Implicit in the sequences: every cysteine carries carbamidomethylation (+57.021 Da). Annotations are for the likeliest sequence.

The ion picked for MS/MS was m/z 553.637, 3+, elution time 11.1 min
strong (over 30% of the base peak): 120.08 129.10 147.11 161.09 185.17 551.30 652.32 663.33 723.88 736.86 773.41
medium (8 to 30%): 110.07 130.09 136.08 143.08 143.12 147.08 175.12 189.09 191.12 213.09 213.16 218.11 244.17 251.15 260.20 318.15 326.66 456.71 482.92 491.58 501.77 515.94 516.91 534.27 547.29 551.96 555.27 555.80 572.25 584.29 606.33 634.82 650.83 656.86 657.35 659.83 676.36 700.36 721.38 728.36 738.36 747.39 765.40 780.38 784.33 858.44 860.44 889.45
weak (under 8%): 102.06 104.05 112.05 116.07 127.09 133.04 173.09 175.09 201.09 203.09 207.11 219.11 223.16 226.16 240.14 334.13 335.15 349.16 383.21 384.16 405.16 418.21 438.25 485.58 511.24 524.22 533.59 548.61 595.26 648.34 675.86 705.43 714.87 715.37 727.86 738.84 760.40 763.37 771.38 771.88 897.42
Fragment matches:
723.88,y_13++
129.10,y_1-H2O
185.17,a_2
773.41,y_14++
147.11,y_1
213.16,b_2
260.20,y_2
659.83,y_12++
676.36,y_6
747.39,y_7
482.92,y_13+++
700.36,b_13++
130.09,y_1-NH3
515.94,y_14+++
650.83,y_12-H2O++
102.06,immonium E
715.37,y_13-NH3++
438.25,y_8++
714.87,y_13-H2O++
Leading candidate: IVKEQADKASAEELK
How sure: 99%
Molecular formula: C71H123N19O26 | Matched intensity: 33% | Backbone bonds with an ion: 8 of 14 | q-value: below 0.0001 | Precursor neutral mass: 1657.889 Da | Order not shown by the fragments: E4-D7, S10-E13

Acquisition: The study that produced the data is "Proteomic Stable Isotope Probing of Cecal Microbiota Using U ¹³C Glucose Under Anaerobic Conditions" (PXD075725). Proteins extracted from anaerobic cultures, FASP trypsin digestion (30 kDa filters), desalted; 1 µg peptides on XSelect CSH C18 nanoLC, 90 min gradient, Orbitrap Fusion DDA, HCD MS2 at 30,000 resolution, 5 m/z isolation window. Recorded for this sample: organism: mouse cecal microbiota; treatment: 100% U-13C glucose labelling; medium: deoxygenated M9 medium with 0.3 g/L sodium thioglycolate; setting: anaerobic incubation. Proteins were subjected to digestion with trypsin. Acquired on Orbitrap Fusion Lumos with HCD.